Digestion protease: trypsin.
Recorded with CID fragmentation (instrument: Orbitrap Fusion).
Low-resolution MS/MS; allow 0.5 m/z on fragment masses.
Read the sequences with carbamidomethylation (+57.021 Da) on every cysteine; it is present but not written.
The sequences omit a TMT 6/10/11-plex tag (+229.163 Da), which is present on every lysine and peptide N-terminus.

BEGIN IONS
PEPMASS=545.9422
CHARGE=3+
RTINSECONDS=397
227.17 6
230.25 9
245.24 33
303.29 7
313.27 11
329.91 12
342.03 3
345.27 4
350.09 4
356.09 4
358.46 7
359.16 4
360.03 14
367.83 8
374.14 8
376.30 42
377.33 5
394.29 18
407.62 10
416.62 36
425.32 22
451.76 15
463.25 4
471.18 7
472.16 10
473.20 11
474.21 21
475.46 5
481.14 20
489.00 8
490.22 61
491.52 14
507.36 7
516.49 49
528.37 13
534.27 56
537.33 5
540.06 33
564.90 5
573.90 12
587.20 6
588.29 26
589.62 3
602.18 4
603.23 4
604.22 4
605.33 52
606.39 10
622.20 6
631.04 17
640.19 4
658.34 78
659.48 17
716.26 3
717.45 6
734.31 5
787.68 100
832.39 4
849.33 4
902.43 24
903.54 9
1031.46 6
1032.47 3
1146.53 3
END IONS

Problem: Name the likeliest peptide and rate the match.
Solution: DEALEDEDNK, probability 0.99

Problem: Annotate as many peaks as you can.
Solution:
658.34  b4
490.22  y2
605.33  y3
516.49  b7(2+)
376.30  y1
540.06  prec-H2O(3+)
588.29  y3-NH3
902.43  b6
425.32  y5(2+)
474.21  b2
394.29  b5(2+)
631.04  b9(2+)
659.48  b4 M+1
451.76  b6(2+)
329.91  b4(2+)
573.90  b8(2+)
473.20  y2-NH3
606.39  y3 M+1
903.54  b6 M+1
367.83  y4(2+)
303.29  y3(2+)
507.36  b7-H2O(2+)
1031.46  b7
377.33  y1 M+1
537.33  y7-H2O(2+)
564.90  b8-H2O(2+)
734.31  y4
832.39  y5-NH3
345.27  b1
849.33  y5
1146.53  b8
1032.47  b7 M+1

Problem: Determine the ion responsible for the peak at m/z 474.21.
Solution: m/z 474.21: b2, the first 2 residues (DE), charge 1+.

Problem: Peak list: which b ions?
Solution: b1, b2, b4, b5, b6, b7, b8 and b9.